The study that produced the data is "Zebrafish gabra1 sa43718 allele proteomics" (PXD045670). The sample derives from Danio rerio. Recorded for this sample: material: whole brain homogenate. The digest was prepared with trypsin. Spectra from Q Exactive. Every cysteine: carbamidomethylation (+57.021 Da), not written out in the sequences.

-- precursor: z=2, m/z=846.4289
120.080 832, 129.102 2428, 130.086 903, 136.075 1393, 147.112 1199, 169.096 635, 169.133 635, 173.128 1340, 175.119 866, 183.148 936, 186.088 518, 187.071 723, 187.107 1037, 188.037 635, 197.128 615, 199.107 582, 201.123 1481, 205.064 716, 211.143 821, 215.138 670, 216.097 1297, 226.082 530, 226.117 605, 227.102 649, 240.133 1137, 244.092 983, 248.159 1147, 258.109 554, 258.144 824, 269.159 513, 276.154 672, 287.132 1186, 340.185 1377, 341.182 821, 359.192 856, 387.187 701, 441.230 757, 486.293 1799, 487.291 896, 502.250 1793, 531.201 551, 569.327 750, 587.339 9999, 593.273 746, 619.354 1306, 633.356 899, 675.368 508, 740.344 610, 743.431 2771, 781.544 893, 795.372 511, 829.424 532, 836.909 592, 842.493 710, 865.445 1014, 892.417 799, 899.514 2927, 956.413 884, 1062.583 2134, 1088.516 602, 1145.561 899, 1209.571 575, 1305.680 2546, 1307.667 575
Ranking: {"VTGENEYGVGVPLETK": "firm"}
Mods: none; Monoisotopic mass: 1690.8414 Da; Mass error: +1.1 ppm; Intensity explained: 61%; Bond coverage: 10 of 15; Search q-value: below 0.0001; Precursor neutral mass: 1690.843 Da
Fragment annotation: 129.102 y1-H2O | 130.086 y1-NH3 | 136.075 imm. Y | 147.112 y1 | 169.133 internal VP-CO | 173.128 a2 | 183.148 internal PL-CO | 187.071 internal GE | 197.128 internal VP | 201.123 b2 | 211.143 internal PL | 216.097 internal EN-CO | 226.082 internal EN-H2O | 240.133 b3-H2O | 244.092 internal EN | 248.159 y2 | 258.144 b3 | 340.185 internal PLE | 359.192 y3-H2O | 387.187 b4 | 441.230 internal PLET | 569.327 y5-H2O | 587.339 y5 | 743.431 y7 | 842.493 y8 | 899.514 y9 | 1062.583 y10 | 1305.680 y12